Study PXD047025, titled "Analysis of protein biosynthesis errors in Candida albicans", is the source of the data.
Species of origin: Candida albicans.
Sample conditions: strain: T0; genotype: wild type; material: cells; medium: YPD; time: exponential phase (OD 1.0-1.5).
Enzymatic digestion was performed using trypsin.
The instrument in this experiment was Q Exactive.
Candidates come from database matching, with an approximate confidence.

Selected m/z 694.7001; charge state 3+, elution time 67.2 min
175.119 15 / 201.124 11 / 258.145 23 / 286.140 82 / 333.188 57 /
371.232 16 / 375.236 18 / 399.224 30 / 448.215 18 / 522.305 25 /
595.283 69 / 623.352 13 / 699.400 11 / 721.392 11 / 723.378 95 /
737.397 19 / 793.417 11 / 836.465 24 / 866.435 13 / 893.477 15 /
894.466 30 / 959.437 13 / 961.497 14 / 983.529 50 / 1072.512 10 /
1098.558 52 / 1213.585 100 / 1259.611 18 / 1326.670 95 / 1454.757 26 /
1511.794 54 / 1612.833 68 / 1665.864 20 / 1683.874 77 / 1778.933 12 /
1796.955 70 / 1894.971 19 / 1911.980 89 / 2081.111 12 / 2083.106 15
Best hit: (cam)-IDLATGKIDDFIKFDTGR
Certainty: 0.60
Other candidates: ID(cam)LATGKIDDFIKFDTGR (prob. 0.25)
Fragment assignments for the leading candidate:
175.119 → y1
333.188 → y3
448.215 → y4
595.283 → y5
723.378 → y6
836.465 → y7
983.529 → y8
1098.558 → y9
1213.585 → y10
1326.670 → y11
1454.757 → y12
1511.794 → y13
1612.833 → y14
1683.874 → y15
1796.955 → y16
1911.980 → y17
286.140 → b2
399.224 → b3
1665.864 → y15-H2O
1778.933 → y16-H2O
1894.971 → y17-NH3
258.145 → a2
371.232 → a3